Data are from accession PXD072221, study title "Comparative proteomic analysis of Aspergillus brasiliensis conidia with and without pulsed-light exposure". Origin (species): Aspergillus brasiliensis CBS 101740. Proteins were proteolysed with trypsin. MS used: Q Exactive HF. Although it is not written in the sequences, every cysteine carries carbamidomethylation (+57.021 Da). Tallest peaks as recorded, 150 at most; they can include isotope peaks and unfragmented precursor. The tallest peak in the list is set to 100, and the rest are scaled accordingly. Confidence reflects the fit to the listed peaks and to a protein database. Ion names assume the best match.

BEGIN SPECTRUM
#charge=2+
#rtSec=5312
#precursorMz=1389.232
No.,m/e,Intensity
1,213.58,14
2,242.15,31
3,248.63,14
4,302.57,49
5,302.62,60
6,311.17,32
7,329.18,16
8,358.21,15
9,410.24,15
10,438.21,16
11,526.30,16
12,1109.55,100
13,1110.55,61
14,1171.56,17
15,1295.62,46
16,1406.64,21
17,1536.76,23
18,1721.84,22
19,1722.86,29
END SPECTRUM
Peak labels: 1109.55 -> y10, 1295.62 -> y11 +W, 1536.76 -> y13 +LQ, 1721.84 -> y15 +GQ, 242.15 -> b2 +QL, 329.18 -> b3 +S, 1406.64 -> y12-17, 311.17 -> b3-18, 410.24 -> b4-18, 358.21 -> int. PFL, 1110.55 -> y10 M+1, 1722.86 -> y15 M+1
Potential peptides:
  QLSVPFLSALGQLQWPDTTLNYASK | 90%
Mods: none
Share of listed intensity explained: 69%
Backbone bonds with an ion: 6 of 24
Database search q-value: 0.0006
Observed mass: 2776.449 Da
Stretches of unproven order: Q1-L2, V4-L10, G11-Q12, L13-Q14, P16-K25